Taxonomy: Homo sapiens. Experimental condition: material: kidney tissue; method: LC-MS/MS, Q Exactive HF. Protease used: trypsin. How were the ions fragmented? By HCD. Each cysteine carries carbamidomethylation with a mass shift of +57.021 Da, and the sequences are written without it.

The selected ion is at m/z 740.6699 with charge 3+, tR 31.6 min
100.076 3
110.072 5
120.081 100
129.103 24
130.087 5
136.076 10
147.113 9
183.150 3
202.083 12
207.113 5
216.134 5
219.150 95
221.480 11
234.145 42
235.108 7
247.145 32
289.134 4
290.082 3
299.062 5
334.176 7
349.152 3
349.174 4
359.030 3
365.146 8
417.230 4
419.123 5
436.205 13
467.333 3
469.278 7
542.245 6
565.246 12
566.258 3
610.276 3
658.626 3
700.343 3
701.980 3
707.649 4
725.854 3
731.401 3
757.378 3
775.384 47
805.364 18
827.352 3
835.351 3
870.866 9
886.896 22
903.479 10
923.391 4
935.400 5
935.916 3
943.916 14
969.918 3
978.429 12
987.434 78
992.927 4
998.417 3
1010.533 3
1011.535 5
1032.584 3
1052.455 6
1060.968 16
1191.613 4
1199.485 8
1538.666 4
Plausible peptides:
- VFSNYCEECKKPIESDSK | 99%
Modified residues: only the fixed ones | Molecular formula: C94H146N24O34S2 | Calculated mass: 2218.9875 Da | Share of listed intensity explained: 85% | Source protein: Four and a half LIM domains protein 5 (FHL5, Q5TD97) | Residues: 36-53 | Protein's organism: Homo sapiens
Ion assignments: 120.08 is Imm-F | 219.15 is a2 | 987.43 is y16++ | 775.38 is y7 | 234.15 is y2 | 247.15 is b2 | 129.10 is y1-H2O | 886.90 is y14++ | 805.36 is y13++ | 1060.97 is y17++ | 943.92 is y15++ | 436.21 is y4 | 202.08 is int SN | 978.43 is y16-H2O++ | 565.25 is y5 | 903.48 is y8 | 136.08 is Imm-Y | 147.11 is y1 | 365.15 is int SNY | 235.11 is int FS | 334.18 is b3 | 542.25 is int PIESD | 1052.46 is y17-NH3++ | 216.13 is y2-H2O | 207.11 is int FS-CO | 130.09 is y1-NH3 | 935.40 is y15-NH3++ | 419.12 is int CEE | 289.13 is int CK | 1191.61 is y10 | 417.23 is int CKK | 707.65 is y17+++ | 349.17 is y3 | 290.08 is int CE | 757.38 is y7-H2O | 658.63 is y16+++ | 467.33 is int KKPI | 349.15 is int FSN